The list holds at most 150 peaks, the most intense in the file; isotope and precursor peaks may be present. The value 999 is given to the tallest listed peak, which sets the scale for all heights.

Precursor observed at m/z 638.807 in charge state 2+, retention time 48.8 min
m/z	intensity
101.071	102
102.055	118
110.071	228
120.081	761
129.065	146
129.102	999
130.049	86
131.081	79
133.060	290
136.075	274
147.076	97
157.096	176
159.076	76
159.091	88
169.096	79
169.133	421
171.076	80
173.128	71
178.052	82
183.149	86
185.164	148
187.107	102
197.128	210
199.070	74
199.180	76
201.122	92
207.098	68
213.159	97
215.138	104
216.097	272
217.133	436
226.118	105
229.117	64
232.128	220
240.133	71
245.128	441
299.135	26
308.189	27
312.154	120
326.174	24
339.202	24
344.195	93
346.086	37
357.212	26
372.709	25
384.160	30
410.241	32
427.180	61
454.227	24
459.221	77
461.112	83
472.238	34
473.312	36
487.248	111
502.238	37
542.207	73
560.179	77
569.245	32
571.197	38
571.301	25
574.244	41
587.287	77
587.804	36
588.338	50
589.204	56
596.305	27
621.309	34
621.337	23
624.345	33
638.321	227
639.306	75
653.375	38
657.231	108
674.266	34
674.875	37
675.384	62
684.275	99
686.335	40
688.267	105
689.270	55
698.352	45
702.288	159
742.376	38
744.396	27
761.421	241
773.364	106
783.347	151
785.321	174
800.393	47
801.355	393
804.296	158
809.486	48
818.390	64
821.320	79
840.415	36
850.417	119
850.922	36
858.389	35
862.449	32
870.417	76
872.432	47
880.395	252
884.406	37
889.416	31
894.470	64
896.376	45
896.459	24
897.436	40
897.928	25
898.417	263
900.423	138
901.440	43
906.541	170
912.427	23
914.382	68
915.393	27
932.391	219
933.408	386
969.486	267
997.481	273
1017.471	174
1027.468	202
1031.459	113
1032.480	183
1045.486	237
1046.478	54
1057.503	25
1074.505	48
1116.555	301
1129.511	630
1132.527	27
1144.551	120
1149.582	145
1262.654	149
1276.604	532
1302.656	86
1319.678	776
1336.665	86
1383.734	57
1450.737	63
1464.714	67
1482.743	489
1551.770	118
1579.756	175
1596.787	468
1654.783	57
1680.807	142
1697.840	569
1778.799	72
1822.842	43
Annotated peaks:
- 120.081: F immonium
- 1129.511: y(11)
- 1276.604: precursor
- 245.128: b(2)
- 217.133: a(2)
- 801.355: y(8)-NH3
- 933.408: y(9)
- 1116.555: a(10)
- 133.060: y(2)
- 1045.486: b(9)
- 232.128: y(3)
- 932.391: b(8)
- 1027.468: b(9)-H2O
- 1032.480: y(10)
- 804.296: b(7)
- 312.154: internal PVD
- 1144.551: b(10)
- 657.231: internal PVDDDD
- 344.195: b(3)
- 461.112: internal DDDD
- 459.221: b(4)
- 542.207: internal PVDDD
- 914.382: b(8)-H2O
- 818.390: y(8)
- 427.180: internal PVDD
- 588.338: y(6)
- 574.244: b(5)
- 686.335: y(7)-NH3
- 346.086: internal DDD
- 473.312: y(5)
- 472.238: internal DDKI
- 915.393: b(8)-H2O 13C
- 357.212: internal DKI
- 571.301: y(6)-NH3
Likeliest peptide: FPVDDDDKIVGG
Assignment confidence: 0.99
Mods: none
Molecular formula: C56H85N13O21
Calculated monoisotopic mass: 1275.5983 Da
Explained intensity: 33%

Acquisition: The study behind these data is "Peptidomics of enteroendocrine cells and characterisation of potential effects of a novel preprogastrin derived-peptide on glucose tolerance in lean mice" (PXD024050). Taxon: Mus musculus. Enzyme: none (no digestion step). Acquisition instrument: Q Exactive.